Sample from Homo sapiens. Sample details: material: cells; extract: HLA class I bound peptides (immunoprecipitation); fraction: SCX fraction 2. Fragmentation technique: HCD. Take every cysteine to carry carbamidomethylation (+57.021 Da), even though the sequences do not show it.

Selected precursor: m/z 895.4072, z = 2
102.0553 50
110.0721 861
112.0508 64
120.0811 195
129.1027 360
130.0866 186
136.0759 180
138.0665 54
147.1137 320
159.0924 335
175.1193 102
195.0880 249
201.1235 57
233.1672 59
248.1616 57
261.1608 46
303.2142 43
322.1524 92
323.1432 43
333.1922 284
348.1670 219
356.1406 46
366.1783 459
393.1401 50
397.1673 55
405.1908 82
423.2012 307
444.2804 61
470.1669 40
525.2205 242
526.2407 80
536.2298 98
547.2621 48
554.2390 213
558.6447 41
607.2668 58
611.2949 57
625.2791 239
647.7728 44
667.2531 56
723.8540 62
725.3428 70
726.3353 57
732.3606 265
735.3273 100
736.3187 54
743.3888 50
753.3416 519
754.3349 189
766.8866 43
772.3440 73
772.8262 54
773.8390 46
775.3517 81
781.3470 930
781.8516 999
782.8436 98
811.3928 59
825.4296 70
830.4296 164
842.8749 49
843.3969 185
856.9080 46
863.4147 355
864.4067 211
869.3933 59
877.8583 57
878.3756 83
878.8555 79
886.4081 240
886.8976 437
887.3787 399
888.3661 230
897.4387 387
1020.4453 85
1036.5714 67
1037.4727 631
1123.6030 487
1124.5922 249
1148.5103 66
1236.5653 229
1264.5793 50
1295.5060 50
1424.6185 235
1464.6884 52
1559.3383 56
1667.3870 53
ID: EVHGMAQPSQNN(deam)YWK
Certainty: low, 55%
Lower-ranked matches: EVHGMAQPSQ(deam)NNYWK [very low, 20%]; EVHGMAQPSQN(deam)NYWK [very low, 20%]
From protein: Stromal cell-derived factor 2 (SDF2, Q99470) | Measured neutral mass: 1788.800 Da
Annotation under the best match: 147.11 [y1], 333.19 [y2], 1037.47 [y8], 1236.57 [y10], 1424.62 [y12], 781.35 [y13(2+)], 366.18 [b3], 423.20 [b4], 554.24 [b5], 625.28 [b6], 753.34 [b7], 647.77 [b12(2+)], 129.10 [y1-18], 130.09 [y1-17], 1020.45 [y8-17], 1148.51 [y9-17], 772.34 [y13-18(2+)], 772.83 [y13-17(2+)], 348.17 [b3-18], 405.19 [b4-18], 536.23 [b5-18], 607.27 [b6-18], 735.33 [b7-18], 736.32 [b7-17], 102.06 [a1], 201.12 [a2], 725.34 [a7], 886.41 [parent-18(2+)], 886.90 [parent-17(2+)], 195.09 [int. HG], 393.14 [int. NN(deam)Y], 397.17 [int. HGMA], 110.07 [imm(H)], 136.08 [imm(Y)], 159.09 [imm(W)], 781.85 [y13(2+) 13C]